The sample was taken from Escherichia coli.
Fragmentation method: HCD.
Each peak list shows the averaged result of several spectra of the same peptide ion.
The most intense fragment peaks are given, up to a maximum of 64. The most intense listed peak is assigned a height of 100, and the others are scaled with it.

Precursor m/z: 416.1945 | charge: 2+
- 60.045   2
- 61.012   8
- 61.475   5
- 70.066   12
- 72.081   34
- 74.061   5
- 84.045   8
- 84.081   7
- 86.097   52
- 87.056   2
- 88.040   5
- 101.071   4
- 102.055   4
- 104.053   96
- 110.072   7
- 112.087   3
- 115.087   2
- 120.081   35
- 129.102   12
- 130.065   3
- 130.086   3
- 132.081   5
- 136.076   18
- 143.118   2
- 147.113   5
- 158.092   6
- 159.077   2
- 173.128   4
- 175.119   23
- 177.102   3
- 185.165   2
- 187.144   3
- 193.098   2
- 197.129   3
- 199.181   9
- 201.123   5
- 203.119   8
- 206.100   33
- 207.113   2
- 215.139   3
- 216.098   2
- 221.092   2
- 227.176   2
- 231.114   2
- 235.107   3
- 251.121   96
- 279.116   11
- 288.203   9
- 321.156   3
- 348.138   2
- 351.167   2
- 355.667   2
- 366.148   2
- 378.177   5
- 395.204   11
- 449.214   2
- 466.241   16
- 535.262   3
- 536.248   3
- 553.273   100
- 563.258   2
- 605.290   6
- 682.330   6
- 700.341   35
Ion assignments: 60.045 imm. S | 104.053 imm. M | 112.087 imm. R-NH3 | 120.081 imm. F | 136.076 imm. Y | 158.092 y1-NH3 | 159.077 internal-SA | 175.119 y1 | 193.098 internal-GY-CO | 207.113 internal-FS-CO | 216.098 internal-SAG | 221.092 internal-GY | 235.107 internal-FS | 251.121 a2 | 279.116 b2 | 321.156 y2-NH3 | 348.138 b3-H2O | 366.148 b3 | 378.177 y3-NH3 | 395.204 y3 | 449.214 y4-NH3 | 466.241 y4 | 535.262 y5-H2O | 536.248 y5-NH3 | 553.273 y5 | 682.330 y6-H2O | 700.341 y6
Ranking:
1. MFSAGYR: 0.99
Mods: none
Theoretical neutral mass: 830.3745 Da
Backbone bonds with an ion: 5 of 6
Protein: Outer membrane protein W (ompW, P0A915)
Protein positions: 205-211
Residues whose order the peaks leave open: G5-Y6